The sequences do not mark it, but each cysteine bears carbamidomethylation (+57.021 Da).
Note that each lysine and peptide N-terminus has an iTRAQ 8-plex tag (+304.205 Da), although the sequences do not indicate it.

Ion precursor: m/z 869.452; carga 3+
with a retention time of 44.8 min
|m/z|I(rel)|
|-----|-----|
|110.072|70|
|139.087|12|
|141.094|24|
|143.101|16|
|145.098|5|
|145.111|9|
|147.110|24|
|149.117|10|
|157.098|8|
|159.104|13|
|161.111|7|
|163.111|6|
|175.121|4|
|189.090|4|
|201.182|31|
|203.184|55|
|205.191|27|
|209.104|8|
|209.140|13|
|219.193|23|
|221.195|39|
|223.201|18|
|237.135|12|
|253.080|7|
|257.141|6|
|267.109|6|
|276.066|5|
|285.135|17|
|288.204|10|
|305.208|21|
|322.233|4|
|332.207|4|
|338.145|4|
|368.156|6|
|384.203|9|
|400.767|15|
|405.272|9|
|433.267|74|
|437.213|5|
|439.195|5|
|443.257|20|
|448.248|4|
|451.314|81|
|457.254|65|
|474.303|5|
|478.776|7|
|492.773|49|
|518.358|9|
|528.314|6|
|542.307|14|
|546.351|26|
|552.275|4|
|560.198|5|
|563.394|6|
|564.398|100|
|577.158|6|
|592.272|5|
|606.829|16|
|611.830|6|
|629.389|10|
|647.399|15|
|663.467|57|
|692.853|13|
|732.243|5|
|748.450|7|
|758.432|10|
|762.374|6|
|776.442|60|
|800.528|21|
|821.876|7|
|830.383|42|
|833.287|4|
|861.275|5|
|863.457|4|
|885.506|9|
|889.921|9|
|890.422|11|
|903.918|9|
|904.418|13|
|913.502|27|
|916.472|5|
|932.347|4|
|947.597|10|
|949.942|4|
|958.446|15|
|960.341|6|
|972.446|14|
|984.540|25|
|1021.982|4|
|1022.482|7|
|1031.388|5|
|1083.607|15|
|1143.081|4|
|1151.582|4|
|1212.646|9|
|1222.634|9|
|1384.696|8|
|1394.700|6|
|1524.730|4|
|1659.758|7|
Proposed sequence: QLTEHAVEGDCDFHVLK
Assignment confidence: 0.99
PTMs: only the fixed ones | Elemental formula: C100[13C]14H180N30[15N]2O35S | Backbone bonds with an ion: 14 of 16 | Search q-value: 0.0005
Assignments: 564.398 = y2; 451.314 = y1; 433.267 = b1; 110.072 = immonium H; 457.254 = b5++; 776.442 = b4; 663.467 = y3; 492.773 = b6++; 830.383 = b12++; 913.502 = b5; 546.351 = b2; 984.540 = b6; 800.528 = y4; 285.135 = FH internal; 606.829 = b8++; 1083.607 = b7; 647.399 = b3; 400.767 = y4++; 542.307 = b7++; 972.446 = b14++; 692.853 = b10++; 904.418 = b13++ isotope; 209.140 = HV-CO internal; 237.135 = HV internal; 947.597 = y5; 758.432 = b4-H2O; 629.389 = b3-H2O; 518.358 = a2; 903.918 = b13++; 1212.646 = b8; 384.203 = FHV internal; 885.506 = a5; 405.272 = a1; 209.104 = HA internal; 1384.696 = b10; 821.876 = b12-NH3++; 1659.758 = b12; 748.450 = a4; 1022.482 = y15-NH3++; 1394.700 = y9; 257.141 = FH-CO internal; 267.109 = EH internal; 611.830 = y7++; 762.374 = y10++; 368.156 = TEH internal; 276.066 = DC internal; 474.303 = y5++; 439.195 = TEHA internal; 437.213 = EHAV internal; 338.145 = EHA internal; 1021.982 = b15++; 863.457 = precursor-H2O+++; 448.248 = b5-H2O++

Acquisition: The material is from Sus scrofa domesticus. Recorded for this sample: run type: fraction series; strain: Duroc x Landrace x Large White crossbred; material: longissimus dorsi skeletal muscle; multiplexed diets: control (1.31% lysine), lysine deficiency (0.83% lysine), lysine rescue, pooled reference; fraction: 10. The protease used was trypsin. The measurements used Orbitrap Fusion as the mass spectrometer and HCD for fragmentation.